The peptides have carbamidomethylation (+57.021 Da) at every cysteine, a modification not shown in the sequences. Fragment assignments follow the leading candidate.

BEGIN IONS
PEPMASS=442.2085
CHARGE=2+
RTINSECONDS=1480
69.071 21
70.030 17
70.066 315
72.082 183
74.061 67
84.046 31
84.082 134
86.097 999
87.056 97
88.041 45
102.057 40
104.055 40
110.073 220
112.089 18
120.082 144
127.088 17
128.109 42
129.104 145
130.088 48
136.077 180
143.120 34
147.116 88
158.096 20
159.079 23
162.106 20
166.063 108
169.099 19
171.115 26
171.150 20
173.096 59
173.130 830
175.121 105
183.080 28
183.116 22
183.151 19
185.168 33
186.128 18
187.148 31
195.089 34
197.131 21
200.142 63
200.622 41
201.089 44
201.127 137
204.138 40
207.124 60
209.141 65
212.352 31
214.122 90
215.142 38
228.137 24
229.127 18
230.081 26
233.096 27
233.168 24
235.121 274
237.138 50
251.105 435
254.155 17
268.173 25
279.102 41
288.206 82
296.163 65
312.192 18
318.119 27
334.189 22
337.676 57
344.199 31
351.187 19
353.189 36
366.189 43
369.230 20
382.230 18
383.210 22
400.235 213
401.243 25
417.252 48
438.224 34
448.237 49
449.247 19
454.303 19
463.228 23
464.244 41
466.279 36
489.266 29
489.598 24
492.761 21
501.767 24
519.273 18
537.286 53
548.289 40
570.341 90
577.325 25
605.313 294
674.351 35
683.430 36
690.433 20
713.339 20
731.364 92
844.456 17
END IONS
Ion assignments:
- y1 +R, 175.12
- y2 +L, 288.21
- y3 +E, 417.25
- y4 +M, 548.29
- y5 +G, 605.31
- b2 +DY, 279.10
- y1-NH3, 158.10
- a1, 88.04
- a2, 251.11
- imm. E-H2O, 84.05
- imm. L/I, 86.10
- imm. E, 102.06
- imm. M, 104.06
- imm. R-NH3, 112.09
- imm. Y, 136.08
Proposed peptide: DYGMELR, 70%

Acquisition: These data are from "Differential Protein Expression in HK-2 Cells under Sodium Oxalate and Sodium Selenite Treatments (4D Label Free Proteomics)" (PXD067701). Source species: Homo sapiens. Conditions of this sample: strain: HK-2; material: cells. Protease: trypsin. The spectra come from Q Exactive, and fragmentation was by HCD.